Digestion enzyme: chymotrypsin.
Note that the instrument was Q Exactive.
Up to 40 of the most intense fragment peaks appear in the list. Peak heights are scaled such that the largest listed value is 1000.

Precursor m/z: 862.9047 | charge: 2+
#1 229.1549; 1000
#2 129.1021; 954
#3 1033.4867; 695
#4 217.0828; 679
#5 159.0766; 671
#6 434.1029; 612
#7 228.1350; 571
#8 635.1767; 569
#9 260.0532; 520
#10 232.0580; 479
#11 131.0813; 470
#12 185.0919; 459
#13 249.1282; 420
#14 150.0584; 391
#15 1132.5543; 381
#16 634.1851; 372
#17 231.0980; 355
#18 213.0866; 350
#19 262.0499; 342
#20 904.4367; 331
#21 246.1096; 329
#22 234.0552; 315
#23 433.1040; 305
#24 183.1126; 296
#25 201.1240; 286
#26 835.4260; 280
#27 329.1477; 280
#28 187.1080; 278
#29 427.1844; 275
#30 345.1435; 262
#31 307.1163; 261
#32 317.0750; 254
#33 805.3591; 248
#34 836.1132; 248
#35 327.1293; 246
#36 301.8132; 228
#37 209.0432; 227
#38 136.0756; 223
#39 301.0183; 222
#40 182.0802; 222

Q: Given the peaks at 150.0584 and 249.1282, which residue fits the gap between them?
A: That is a gap of 99.0698, so it matches valine (V) (residue mass 99.0684).

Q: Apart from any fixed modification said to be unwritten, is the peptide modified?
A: None to report.

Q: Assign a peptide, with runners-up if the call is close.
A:
  SASTDSGKAVEVQTDVM | firm, 99%

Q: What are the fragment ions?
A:
1033.49: b11
159.08: b2
131.08: a2
249.13: y2
150.06: y1
1132.55: b12
904.44: b10
246.11: b3
329.15: b4-H2O
345.14: int(QTD)
805.36: b9
327.13: int(QTD-H2O)

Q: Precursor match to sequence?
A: The calculated m/z is 862.9040, so the error is +0.8 ppm.

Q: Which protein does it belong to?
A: Vitamin B12-dependent ribonucleotide reductase (nrdJ, A0A0K2GCN6), residues 909 to 925.